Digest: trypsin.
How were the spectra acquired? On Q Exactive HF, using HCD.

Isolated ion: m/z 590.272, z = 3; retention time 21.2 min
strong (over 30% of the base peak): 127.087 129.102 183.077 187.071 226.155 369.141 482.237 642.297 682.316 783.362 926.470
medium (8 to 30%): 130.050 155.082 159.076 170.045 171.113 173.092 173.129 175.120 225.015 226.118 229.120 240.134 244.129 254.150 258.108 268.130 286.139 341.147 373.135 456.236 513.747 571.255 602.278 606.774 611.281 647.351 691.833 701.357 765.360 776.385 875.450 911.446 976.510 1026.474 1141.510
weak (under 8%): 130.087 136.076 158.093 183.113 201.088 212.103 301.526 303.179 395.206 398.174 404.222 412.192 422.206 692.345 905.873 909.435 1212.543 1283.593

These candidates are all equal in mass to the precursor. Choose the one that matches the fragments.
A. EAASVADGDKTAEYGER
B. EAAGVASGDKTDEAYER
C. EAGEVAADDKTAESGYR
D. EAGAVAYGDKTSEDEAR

C = EAGEVAADDKTAESGYR. Totals of matched b and y ions: 2 for A, 2 for B, 19 for C and 3 for D.

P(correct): 99%
What each peak is: 175.120 -> y1 +R; 395.206 -> y3 +GY; 482.237 -> y4 +S; 611.281 -> y5 +E; 682.316 -> y6 +A; 783.362 -> y7 +T; 911.446 -> y8 +K; 456.236 -> y8++; 1026.474 -> y9 +D; 513.747 -> y9++; 1141.510 -> y10 +D; 571.255 -> y10++; 1212.543 -> y11 +A; 606.774 -> y11++; 1283.593 -> y12 +A; 642.297 -> y12++; 691.833 -> y13++ +V; 201.088 -> b2 +EA; 258.108 -> b3 +G; 158.093 -> y1-NH3; 765.360 -> y7-H2O; 183.077 -> b2-H2O; 369.141 -> b4-H2O; 173.092 -> a2; 159.076 -> internal GE-CO; 171.113 -> internal VA; 187.071 -> internal GE; 229.120 -> internal EV; 244.129 -> internal DK; 268.130 -> internal GEV-H2O; 286.139 -> internal GEV; 373.135 -> internal AADD; 136.076 -> immonium Y